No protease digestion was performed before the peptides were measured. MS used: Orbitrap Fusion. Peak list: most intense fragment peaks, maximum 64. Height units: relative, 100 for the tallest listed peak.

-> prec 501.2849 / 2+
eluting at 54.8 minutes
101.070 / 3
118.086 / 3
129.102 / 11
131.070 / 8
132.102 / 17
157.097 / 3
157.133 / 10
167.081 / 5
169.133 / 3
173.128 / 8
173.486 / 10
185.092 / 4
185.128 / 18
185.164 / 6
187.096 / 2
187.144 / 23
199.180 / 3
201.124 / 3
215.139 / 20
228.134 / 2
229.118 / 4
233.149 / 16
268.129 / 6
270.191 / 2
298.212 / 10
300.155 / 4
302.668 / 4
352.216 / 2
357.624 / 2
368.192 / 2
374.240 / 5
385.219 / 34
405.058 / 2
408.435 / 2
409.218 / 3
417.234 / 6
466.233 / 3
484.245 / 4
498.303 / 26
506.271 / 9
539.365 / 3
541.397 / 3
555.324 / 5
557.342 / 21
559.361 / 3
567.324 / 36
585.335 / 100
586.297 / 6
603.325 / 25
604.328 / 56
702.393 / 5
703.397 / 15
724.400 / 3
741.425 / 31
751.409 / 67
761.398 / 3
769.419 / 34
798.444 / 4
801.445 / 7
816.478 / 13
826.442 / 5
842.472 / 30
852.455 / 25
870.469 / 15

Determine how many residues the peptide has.
Peptide length = 9 residues.

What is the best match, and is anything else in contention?
- RIDISPSTL: 0.99

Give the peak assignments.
[(132.102, "y(1)"), (233.149, "y(2)"), (417.234, "y(4)"), (270.191, "b(2)"), (385.219, "b(3)"), (498.303, "b(4)"), (585.335, "b(5)"), (769.419, "b(7)"), (870.469, "b(8)"), (215.139, "y(2)-H2O"), (368.192, "b(3)-NH3"), (567.324, "b(5)-H2O"), (751.409, "b(7)-H2O"), (852.455, "b(8)-H2O"), (557.342, "a(5)"), (741.425, "a(7)"), (842.472, "a(8)"), (157.097, "internal SP-CO"), (167.081, "internal SP-H2O"), (173.128, "internal IS-CO"), (185.092, "internal SP"), (201.124, "internal IS"), (229.118, "internal ID")]

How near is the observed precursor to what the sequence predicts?
Theoretical m/z = 501.2849, thus error = -0.1 ppm.

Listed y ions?
y1, y2 and y4.

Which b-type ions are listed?
b2, b3, b4, b5, b7 and b8.